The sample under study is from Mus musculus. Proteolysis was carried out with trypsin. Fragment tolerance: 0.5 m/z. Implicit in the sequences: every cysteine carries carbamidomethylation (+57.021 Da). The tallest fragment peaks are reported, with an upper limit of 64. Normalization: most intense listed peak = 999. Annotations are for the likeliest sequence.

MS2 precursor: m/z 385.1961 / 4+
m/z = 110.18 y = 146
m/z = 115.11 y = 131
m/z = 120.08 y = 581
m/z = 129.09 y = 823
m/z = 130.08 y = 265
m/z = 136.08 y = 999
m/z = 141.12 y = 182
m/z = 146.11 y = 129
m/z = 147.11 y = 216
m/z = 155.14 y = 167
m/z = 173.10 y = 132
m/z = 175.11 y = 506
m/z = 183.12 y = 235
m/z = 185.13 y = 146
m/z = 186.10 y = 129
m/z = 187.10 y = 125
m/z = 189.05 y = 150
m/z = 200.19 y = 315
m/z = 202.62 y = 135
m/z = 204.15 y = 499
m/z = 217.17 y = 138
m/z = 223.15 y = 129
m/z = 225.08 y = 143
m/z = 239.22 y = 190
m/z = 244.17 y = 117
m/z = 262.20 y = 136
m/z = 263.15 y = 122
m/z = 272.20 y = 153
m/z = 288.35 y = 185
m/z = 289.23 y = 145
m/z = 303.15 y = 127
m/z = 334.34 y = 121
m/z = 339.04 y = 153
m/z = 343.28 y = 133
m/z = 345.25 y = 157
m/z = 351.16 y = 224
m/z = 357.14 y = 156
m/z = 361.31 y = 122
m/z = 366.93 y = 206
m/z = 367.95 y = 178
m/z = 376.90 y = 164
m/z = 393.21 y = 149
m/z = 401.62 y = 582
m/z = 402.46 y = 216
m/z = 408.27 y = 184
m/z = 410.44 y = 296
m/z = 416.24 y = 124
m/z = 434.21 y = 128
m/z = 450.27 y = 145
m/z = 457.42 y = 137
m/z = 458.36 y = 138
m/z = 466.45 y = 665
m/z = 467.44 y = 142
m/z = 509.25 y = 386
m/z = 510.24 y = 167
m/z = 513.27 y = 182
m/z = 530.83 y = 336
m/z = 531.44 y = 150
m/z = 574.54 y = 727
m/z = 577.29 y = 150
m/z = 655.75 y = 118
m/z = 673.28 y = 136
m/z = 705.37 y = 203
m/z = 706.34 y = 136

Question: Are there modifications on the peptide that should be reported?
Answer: No.

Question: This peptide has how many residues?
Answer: Length: 14 residues.

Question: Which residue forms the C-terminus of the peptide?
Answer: Lysine, symbol K.

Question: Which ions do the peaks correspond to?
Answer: F immonium 120.08, y1-H2O 129.09, y1 147.11, y2 204.15, y3 351.16, y4 408.27, b7++ 410.44, y5 509.25, y5 isotope 510.24, b5 577.29, b6 or y13++ 705.37

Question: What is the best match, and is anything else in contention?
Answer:
* KCAGCKNPITGFGK	99%

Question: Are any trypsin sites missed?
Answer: Total missed: 2 (after K1 and K6).